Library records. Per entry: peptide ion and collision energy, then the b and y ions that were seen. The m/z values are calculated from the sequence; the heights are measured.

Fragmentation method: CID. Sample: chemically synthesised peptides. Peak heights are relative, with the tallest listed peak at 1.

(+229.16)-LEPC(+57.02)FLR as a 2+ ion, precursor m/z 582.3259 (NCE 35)
175.119=0.10 = y1+
288.203=0.02 = y2+
343.254=0.26 = b1+
435.271=0.03 = y3+
472.297=1.00 = b2+
569.350=0.02 = b3+
595.302=0.01 = y4+
692.355=0.96 = y5+
729.380=0.20 = b4+
821.397=0.35 = y6+
876.449=0.42 = b5+
989.533=0.38 = b6+

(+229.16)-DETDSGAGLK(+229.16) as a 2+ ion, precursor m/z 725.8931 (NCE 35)
345.197=0.15 = b1+
376.276=0.23 = y1+
474.240=0.19 = b2+
489.360=0.08 = y2+
546.381=0.24 = y3+
553.798=0.03 = y9++
575.287=0.09 = b3+
617.418=0.12 = y4+
674.440=0.16 = y5+
690.314=1.00 = b4+
761.472=0.85 = y6+
777.346=0.07 = b5+
834.368=0.07 = b6+
876.499=0.11 = y7+
905.405=0.13 = b7+
962.426=0.11 = b8+
977.547=0.18 = y8+
1075.510=0.14 = b9+
1106.589=0.12 = y9+

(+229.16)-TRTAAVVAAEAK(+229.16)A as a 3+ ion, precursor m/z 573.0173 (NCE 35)
244.163=0.02 = b2++
330.206=0.03 = b4++
365.724=0.06 = b5++
415.258=0.29 = b6++
444.771=0.02 = y7++
447.313=0.47 = y2+
464.793=0.76 = b7++
487.319=0.03 = b2+
500.311=0.98 = b8++
518.350=0.61 = y3+
535.830=1.00 = b9++
600.351=0.98 = b10++
635.869=0.53 = b11++
647.393=0.53 = y4+
718.430=0.45 = y5+
730.441=0.05 = b5+
789.467=0.32 = y6+
829.509=0.21 = b6+
888.535=0.06 = y7+
928.578=0.16 = b7+
987.604=0.06 = y8+
999.615=0.10 = b8+
1070.652=0.05 = b9+

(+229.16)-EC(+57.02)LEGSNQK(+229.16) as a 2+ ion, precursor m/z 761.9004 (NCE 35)
353.208=0.02 = y4++
359.213=0.52 = b1+
376.276=0.93 = y1+
446.240=0.05 = y6++
504.334=0.33 = y2+
519.243=0.86 = b2+
582.798=0.10 = y8++
618.377=0.48 = y3+
632.328=1.00 = b3+
705.409=0.50 = y4+
818.392=0.26 = b5+
891.473=0.71 = y6+
905.424=0.31 = b6+
1004.557=0.48 = y7+
1019.467=0.36 = b7+
1147.525=0.57 = b8+
1164.588=0.83 = y8+

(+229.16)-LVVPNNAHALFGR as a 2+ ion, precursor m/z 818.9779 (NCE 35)
343.254=0.25 = b1+
442.323=0.39 = b2+
443.238=0.06 = y8++
492.293=0.01 = y4+
537.817=0.07 = b8++
541.391=0.42 = b3+
548.786=0.05 = y10++
563.330=0.03 = y5+
573.335=0.11 = b9++
598.320=0.02 = y11++
629.877=0.10 = b10++
638.444=0.03 = b4+
647.854=0.03 = y12++
700.389=0.04 = y6+
703.411=0.07 = b11++
731.922=0.03 = b12++
752.487=0.06 = b5+
771.426=0.04 = y7+
866.530=0.03 = b6+
885.469=0.03 = y8+
937.567=0.07 = b7+
999.512=0.03 = y9+
1074.626=0.03 = b8+
1096.565=1.00 = y10+
1145.663=0.03 = b9+
1195.633=0.26 = y11+
1258.747=0.03 = b10+
1294.702=0.21 = y12+
1462.837=0.05 = b12+

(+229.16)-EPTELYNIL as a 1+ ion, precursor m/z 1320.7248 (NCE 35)
557.313=0.03 = b3+
686.356=0.24 = b4+
799.440=0.28 = b5+
962.503=0.42 = b6+
1076.546=0.74 = b7+
1189.630=1.00 = b8+

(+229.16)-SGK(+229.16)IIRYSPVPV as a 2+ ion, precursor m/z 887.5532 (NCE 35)
557.379=0.08 = b6++
638.911=0.03 = b7++
661.356=0.01 = y6+
682.427=0.16 = b8++
700.945=0.07 = y10++
729.456=0.04 = y11++
730.953=0.14 = b9++
731.482=0.12 = b3+
780.487=1.00 = b10++
817.457=0.09 = y7+
829.014=0.14 = b11++
844.566=0.07 = b4+
930.541=0.05 = y8+
957.650=0.05 = b5+
1043.625=0.04 = y9+
1113.751=0.02 = b6+
1363.846=0.05 = b8+
1457.904=0.03 = y11+
1559.967=0.10 = b10+

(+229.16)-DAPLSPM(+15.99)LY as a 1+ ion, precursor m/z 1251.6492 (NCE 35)
416.234=0.13 = b2+
513.287=0.07 = b3+
539.253=0.10 = y4+
626.371=0.31 = b4+
713.403=1.00 = b5+
810.456=0.02 = b6+
836.422=0.28 = y7+
907.459=0.25 = y8+
957.491=0.17 = b7+
1070.575=0.53 = b8+

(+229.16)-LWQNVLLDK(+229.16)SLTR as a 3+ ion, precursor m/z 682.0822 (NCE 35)
276.167=0.02 = y2+
343.254=0.17 = b1+
417.274=1.00 = y5++
474.787=0.09 = y6++
476.283=0.07 = y4+
529.334=0.12 = b2+
531.329=0.05 = y7++
587.871=0.11 = y8++
637.406=0.13 = y9++
657.392=0.23 = b3+
694.427=0.04 = y10++
758.456=0.13 = y11++
771.435=0.28 = b4+
784.982=0.12 = b9++
828.498=0.18 = b10++
833.541=0.16 = y5+
851.496=0.69 = y12++
870.503=0.27 = b5+
885.040=0.20 = b11++
935.564=0.37 = b12++
948.568=0.12 = y6+
983.588=0.11 = b6+
1061.652=0.12 = y7+
1096.672=0.04 = b7+
1174.736=0.07 = y8+
1211.699=0.40 = b8+
1387.847=0.02 = y10+

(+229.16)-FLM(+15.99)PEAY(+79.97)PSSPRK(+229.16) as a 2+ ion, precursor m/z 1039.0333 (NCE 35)
376.276=0.39 = y1+
377.239=0.35 = b1+
450.777=0.02 = y6++
490.323=0.74 = b2+
532.377=0.05 = y2+
572.292=0.05 = y7++
629.430=0.83 = y3+
637.358=0.96 = b3+
672.332=0.04 = y9++
716.462=0.13 = y4+
720.858=0.13 = y10++
734.411=0.03 = b4+
794.376=0.09 = y11++
803.494=0.09 = y5+
850.918=0.07 = y12++
851.399=0.28 = b12++
863.453=0.35 = b5+
900.546=0.67 = y6+
934.491=0.33 = b6+
1143.576=0.22 = y7+
1177.520=0.37 = b7+
1214.613=0.34 = y8+
1274.573=0.06 = b8+
1343.656=0.50 = y9+
1361.605=0.06 = b9+
1440.709=1.00 = y10+
1448.637=0.03 = b10+
1545.690=0.05 = b11+
1587.744=0.07 = y11+
1700.828=0.06 = y12+
1701.791=0.15 = b12+